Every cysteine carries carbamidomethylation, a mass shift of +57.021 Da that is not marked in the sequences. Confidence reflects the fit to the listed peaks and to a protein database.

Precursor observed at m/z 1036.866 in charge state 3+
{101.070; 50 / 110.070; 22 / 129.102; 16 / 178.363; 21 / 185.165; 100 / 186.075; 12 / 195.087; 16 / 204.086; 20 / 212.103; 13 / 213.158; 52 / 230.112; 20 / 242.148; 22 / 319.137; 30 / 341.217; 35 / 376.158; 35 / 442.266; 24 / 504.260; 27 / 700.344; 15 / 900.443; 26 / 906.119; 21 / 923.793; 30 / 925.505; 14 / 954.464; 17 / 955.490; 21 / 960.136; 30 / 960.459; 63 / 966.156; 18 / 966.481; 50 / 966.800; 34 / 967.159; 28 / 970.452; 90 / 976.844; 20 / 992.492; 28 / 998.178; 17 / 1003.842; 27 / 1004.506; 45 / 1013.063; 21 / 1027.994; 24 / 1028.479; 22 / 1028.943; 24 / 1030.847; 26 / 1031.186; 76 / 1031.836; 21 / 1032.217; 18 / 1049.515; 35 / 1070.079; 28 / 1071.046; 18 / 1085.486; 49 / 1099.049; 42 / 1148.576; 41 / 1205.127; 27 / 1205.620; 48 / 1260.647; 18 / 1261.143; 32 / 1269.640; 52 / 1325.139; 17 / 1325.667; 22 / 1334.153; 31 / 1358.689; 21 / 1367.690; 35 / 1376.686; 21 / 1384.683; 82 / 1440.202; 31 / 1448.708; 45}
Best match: VLQTEELVVNKQQRETKN(deam)SHQNKGHY (more likely than not); VLQTEELVVNKQQRETKNSHQN(deam)KGHY (less likely)
Positional isomers that this scan does not fully resolve.
Protein: Semenogelin-2 (SEMG2, Q02383); Location: 195-220; Protein's organism: Homo sapiens; Measured neutral mass: 3107.576 Da
Peaks accounted for for the first candidate: [(101.070, "imm. Q"), (110.070, "imm. H"), (185.165, "a2"), (195.087, "int GH"), (212.103, "int QT-H2O"), (213.158, "b2"), (230.112, "int QT"), (242.148, "int LQ"), (319.137, "y2"), (341.217, "b3"), (376.158, "y3"), (442.266, "b4"), (504.260, "y4"), (700.344, "b6"), (970.452, "y8"), (992.492, "y16 2+"), (1003.842, "y25 3+"), (1030.847, "precursor-H2O 3+"), (1031.186, "precursor-NH3 3+"), (1049.515, "y17 2+"), (1070.079, "b18 2+"), (1085.486, "y9"), (1099.049, "y18 2+"), (1148.576, "y19 2+"), (1205.127, "y20 2+"), (1205.620, "y20 2+ M+1"), (1260.647, "y21-H2O 2+"), (1261.143, "y21-NH3 2+"), (1269.640, "y21 2+"), (1325.139, "y22-H2O 2+"), (1325.667, "y22-NH3 2+"), (1334.153, "y22 2+"), (1358.689, "b23-NH3 2+"), (1384.683, "y23 2+"), (1440.202, "y24-NH3 2+"), (1448.708, "y24 2+")]

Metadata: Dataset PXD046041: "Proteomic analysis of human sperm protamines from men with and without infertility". The sample was taken from Homo sapiens. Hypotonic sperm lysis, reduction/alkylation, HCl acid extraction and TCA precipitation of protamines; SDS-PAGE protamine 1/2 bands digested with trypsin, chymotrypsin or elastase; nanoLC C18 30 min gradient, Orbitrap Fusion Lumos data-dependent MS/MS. Peptides were produced with chymotrypsin as the protease. Instrument | Orbitrap Fusion Lumos.